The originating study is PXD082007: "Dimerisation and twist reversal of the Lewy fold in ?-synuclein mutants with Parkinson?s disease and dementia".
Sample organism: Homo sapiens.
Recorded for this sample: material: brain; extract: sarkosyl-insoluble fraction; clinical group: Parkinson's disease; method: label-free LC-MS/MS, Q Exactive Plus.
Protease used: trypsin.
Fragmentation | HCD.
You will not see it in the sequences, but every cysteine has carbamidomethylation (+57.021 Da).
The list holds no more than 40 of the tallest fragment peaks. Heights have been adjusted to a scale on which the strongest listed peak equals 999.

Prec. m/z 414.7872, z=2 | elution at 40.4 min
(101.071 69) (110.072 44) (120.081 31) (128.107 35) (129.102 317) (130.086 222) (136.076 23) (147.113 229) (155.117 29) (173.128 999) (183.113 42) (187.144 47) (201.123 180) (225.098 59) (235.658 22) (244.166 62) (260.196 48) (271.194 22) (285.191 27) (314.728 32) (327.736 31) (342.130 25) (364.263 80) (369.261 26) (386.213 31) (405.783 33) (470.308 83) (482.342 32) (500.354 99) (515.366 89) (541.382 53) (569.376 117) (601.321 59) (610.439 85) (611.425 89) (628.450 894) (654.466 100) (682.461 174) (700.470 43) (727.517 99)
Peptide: TVIRVLK
Est. probability: 99%
Calculated monoisotopic mass: 827.5593 Da | Matched intensity: 83% | Bond coverage: 6 of 6 | From protein: Proteasome subunit alpha type-4 (PSMA4, P25789) | Location: 223-229 | Measured neutral mass: 827.560 Da | Order not shown by the fragments: none
Explained peaks:
y1-H2O: 129.102
y1-NH3: 130.086
y1: 147.113
a2: 173.128
b2-H2O: 183.113
b2: 201.123
b4^2: 235.658
y2: 260.196
b5^2: 285.191
y5^2: 314.728
y6^2: 364.263
int. VIR: 369.261
p-H2O^2: 405.783
b4: 470.308
int. IRVL: 482.342
y4: 515.366
a5: 541.382
b5: 569.376
y5-NH3: 611.425
y5: 628.450
a6: 654.466
b6: 682.461
y6: 727.517